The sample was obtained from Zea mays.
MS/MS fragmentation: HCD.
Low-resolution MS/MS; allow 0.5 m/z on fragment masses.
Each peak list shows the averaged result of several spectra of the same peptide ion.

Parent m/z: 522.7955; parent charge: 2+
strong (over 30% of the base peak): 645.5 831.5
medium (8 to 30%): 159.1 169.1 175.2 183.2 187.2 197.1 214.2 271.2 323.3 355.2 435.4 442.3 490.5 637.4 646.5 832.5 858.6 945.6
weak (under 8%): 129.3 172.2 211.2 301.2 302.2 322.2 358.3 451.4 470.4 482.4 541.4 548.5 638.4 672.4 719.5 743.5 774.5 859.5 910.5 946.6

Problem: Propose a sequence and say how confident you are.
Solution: VNGEPIFIR (99%)

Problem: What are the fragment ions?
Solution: 175.2 (y1) | 197.1 (b2-NH3) | 214.2 (b2) | 271.2 (b3) | 323.3 (y5(2+)) | 435.4 (y3) | 548.5 (y4) | 645.5 (y5) | 646.5 (y5 13C) | 774.5 (y6) | 831.5 (y7) | 832.5 (y7 13C) | 945.6 (y8) | 946.6 (y8 13C)

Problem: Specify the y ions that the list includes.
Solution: y1, y3, y4, y5, y6, y7 and y8.

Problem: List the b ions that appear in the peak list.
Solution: b2 and b3.

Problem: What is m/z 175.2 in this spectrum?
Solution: The ion y1 accounts for m/z 175.2: the last residue (R), charge 1+.